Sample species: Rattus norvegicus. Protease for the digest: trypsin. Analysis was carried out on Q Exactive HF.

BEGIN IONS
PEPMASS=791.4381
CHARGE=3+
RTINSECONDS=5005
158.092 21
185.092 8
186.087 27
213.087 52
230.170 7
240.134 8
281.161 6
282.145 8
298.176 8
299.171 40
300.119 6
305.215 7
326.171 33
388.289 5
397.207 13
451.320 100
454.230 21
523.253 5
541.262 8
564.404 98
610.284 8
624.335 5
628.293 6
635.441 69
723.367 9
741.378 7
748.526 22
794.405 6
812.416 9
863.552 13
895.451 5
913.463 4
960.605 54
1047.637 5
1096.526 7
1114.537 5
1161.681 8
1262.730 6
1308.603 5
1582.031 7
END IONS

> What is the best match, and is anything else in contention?
NALPDIQSSLATGGSPDLALK(tmtpro) (0.99)

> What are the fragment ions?
158.092,a2
185.092,SP internal
186.087,b2
213.087,PD internal
281.161,b3-18
282.145,b3-17
299.171,b3
300.119,SPD internal
305.215,whole tag
326.171,LPD internal
397.207,ALPD internal
451.320,y1
454.230,PDIQ internal
541.262,PDIQS internal
564.404,y2
624.335,b6
628.293,PDIQSS internal
635.441,y3
748.526,y4
863.552,y5
960.605,y6
1047.637,y7
1161.681,y9
1262.730,y10